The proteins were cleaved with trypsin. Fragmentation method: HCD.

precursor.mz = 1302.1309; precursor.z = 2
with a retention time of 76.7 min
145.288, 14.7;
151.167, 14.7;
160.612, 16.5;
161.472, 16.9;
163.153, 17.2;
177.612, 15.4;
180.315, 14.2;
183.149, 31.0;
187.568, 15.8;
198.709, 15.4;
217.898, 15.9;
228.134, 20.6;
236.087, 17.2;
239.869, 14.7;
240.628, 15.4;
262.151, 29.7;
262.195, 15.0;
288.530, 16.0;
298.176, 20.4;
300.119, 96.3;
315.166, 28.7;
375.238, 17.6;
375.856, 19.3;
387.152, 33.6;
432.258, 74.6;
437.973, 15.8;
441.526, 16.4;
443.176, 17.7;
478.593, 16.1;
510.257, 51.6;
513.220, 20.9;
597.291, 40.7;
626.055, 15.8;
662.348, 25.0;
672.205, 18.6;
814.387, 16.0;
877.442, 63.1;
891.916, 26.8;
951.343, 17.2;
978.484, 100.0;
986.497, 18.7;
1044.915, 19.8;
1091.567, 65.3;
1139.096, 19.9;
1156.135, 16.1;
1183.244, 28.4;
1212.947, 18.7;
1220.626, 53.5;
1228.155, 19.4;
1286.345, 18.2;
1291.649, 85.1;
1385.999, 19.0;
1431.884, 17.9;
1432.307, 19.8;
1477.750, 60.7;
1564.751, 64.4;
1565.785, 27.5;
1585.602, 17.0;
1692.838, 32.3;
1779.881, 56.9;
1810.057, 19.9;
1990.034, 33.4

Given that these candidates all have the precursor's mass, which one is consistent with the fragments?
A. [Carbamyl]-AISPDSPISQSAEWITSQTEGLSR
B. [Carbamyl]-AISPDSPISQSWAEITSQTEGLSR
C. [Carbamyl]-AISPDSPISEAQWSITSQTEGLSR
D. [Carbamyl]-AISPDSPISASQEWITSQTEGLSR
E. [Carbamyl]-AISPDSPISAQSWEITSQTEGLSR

B

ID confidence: 0.99
Peak assignments:
y9 978.484
internal-SPD 300.119
y12 1291.649
y4 432.258
y10 1091.567
y14 1564.751
y8 877.442
y13 1477.750
y16 1779.881
y11 1220.626
internal-PDSPI 510.257
internal-PDSPIS 597.291
internal-SPDS 387.152
y15 1692.838
y2 262.151
b3 315.166
y6 662.348
b2 228.134
internal-ISP 298.176
y18-H2O^2 986.497
y3 375.238